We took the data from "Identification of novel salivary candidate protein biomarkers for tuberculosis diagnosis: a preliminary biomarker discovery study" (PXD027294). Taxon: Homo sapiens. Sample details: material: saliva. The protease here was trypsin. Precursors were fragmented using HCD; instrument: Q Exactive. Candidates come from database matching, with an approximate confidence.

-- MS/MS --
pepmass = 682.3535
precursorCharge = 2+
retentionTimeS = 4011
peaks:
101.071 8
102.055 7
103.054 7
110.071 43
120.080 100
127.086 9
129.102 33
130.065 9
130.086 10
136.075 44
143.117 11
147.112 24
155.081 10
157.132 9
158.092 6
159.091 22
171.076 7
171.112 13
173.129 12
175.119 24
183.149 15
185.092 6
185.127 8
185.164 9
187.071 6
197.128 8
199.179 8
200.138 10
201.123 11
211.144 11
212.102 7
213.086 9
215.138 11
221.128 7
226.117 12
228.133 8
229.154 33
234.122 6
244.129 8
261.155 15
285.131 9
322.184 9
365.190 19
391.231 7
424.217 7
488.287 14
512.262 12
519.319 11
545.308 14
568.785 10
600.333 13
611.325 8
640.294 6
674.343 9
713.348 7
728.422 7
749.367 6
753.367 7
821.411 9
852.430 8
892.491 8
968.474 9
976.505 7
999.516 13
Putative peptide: [+43.0058]-ALHFVISEYNK
Certainty: 85%
Runners-up: other (15%)
Modified residues: carbamylation on the N-terminus
Theoretical neutral mass: 1362.6932 Da
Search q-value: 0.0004
Source protein: Cystatin-SA (CST2, P09228)
Location: 47-57
Observed mass: 1362.692 Da
Residues whose order the peaks leave open: A1-L2, S7-E8
Ion assignments: 120.08 -> Imm-F | 136.08 -> Imm-Y | 110.07 -> Imm-H | 129.10 -> y1-H2O+ | 147.11 -> y1+ | 365.19 -> b3+ | 261.16 -> y2+ | 999.52 -> y8+ | 512.26 -> b4+ | 173.13 -> internal IS-CO | 201.12 -> internal IS | 130.09 -> y1-NH3+ | 568.79 -> y9++ | 200.14 -> a2+ | 285.13 -> internal HF | 852.43 -> y7+ | 611.33 -> b5+ | 228.13 -> b2+ | 244.13 -> y2-NH3+ | 424.22 -> y3+ | 753.37 -> y6+ | 102.06 -> Imm-E | 640.29 -> y5+